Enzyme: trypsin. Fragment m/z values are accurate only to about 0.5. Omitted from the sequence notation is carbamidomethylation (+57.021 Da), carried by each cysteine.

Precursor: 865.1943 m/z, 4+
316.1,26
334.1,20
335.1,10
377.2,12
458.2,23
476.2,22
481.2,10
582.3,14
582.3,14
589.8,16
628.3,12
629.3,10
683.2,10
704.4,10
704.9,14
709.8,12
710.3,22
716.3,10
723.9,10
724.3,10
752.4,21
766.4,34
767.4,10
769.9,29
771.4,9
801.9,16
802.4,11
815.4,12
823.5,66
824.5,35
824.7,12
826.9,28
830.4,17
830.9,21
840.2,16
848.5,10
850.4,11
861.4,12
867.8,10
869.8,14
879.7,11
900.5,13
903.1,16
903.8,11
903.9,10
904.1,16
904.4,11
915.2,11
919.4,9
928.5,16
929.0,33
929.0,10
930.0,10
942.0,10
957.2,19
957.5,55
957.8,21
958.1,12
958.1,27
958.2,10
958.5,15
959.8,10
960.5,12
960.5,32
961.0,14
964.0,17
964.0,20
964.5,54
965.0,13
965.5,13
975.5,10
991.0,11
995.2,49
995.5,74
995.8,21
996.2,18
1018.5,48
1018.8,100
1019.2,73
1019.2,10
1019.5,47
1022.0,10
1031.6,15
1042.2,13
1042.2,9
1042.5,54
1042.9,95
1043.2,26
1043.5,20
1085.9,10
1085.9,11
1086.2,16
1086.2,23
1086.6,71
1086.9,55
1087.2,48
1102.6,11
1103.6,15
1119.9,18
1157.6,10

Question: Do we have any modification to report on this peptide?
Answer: No reportable modification.

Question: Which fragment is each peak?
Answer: 582.3 [y4]; 766.4 [y6 +AI]; 823.5 [y7 +G]; 960.5 [y8 +H]; 1031.6 [y9 +A]; 929.0 [y17^2]; 964.5 [y18^2 +A]; 957.5 [y25^3]; 995.2 [y26^3 +L]; 1018.8 [y27^3 +A]; 1042.5 [y28^3 +A]; 334.1 [b3 +TTM]; 476.2 [b5 +AA]; 752.4 [b7 +LY]; 830.4 [b15^2]; 316.1 [b3-H2O]; 458.2 [b5-H2O]; 767.4 [y6 13C]; 824.5 [y7 13C]

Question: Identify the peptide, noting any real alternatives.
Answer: {"TTMAALYTHHQYIAGFIMTGAFAHGAIFFIR": "very high, 99%"}

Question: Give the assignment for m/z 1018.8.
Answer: Ion: y27^3. m/z: 1018.8. Corresponds to the last 27 residues (ALYTHHQYIAGFIMTGAFAHGAIFFIR), charge 3+.

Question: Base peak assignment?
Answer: m/z 1018.8, ion y27^3, the last 27 residues (ALYTHHQYIAGFIMTGAFAHGAIFFIR), charge 3+.

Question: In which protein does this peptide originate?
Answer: Photosystem I P700 chlorophyll a apoprotein A2 (psaB, P19431), residues 366 to 396.

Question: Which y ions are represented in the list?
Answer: y4, y6, y7, y8, y9, y17, y18, y25, y26, y27 and y28.